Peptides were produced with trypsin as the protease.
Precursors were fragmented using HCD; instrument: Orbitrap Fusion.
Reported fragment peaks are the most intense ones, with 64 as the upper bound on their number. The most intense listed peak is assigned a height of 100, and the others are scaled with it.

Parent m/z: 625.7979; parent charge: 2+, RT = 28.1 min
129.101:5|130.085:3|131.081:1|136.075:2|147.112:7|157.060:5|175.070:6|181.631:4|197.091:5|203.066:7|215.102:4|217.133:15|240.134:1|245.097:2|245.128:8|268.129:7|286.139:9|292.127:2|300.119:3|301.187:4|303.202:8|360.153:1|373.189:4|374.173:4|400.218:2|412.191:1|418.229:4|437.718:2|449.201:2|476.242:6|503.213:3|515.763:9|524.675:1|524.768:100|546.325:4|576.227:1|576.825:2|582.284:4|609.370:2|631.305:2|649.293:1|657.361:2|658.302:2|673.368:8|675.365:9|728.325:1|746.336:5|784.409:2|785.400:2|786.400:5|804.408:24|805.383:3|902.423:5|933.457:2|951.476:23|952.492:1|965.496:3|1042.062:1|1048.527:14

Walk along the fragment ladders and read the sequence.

The precursor sits at m/z 625.7979 with charge 2+, so the neutral mass is 1249.581 Da.

y series | from C-terminus | start H2O + H+ (19.018):
y1 147.112: +128.094 = K
y 303.202: +156.090 = a mass that would fit R, or G + V
y 418.229: +115.027 = D
y 546.325: +128.096 = K
y 675.365: +129.040 = E
y 804.408: +129.043 = E
y 951.476: +147.068 = F
y 1048.527: +97.051 = P
What remains between the final y ion and the whole peptide (MH+)? 202.06 = a mass that would fit A + M, or C + V, or D + S

b series, read from the N-terminus, beginning at a proton (1.007):
b2 203.066: +202.059 = a mass that would fit A + M, or C + V, or D + S
b3 300.119: +97.053 = P
b5 576.227: +276.108 = a mass that would fit E + F

These steps get as far as {202.059}PFEEKD{156.090}K, leaving the gaps open.

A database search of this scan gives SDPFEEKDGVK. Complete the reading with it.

202.059 Da is SD, whose residues add up to 202.059.
156.090 Da is GV, whose residues add up to 156.090.
The peptide's calculated mass is 1249.583 Da.

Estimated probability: 0.99
Marked peaks:
- y1, 147.112
- y3, 303.202
- y4, 418.229
- y5, 546.325
- y6, 675.365
- y7, 804.408
- y8, 951.476
- y8 2+, 476.242
- y9, 1048.527
- y9 2+, 524.768
- y10 2+, 582.284
- b2, 203.066
- b3, 300.119
- b5, 576.227
- b9 2+, 503.213
- y1-H2O, 129.101
- y1-NH3, 130.085
- y4-H2O, 400.218
- y6-H2O, 657.361
- y7-H2O, 786.400
- y8-H2O, 933.457
- y9-H2O 2+, 515.763
- a2, 175.070
- int. PF-CO, 217.133
- int. PF, 245.128
- int. DPF, 360.153
- int. PFE, 374.173
- int. PFEEK, 631.305
- int. PFEEKD, 746.336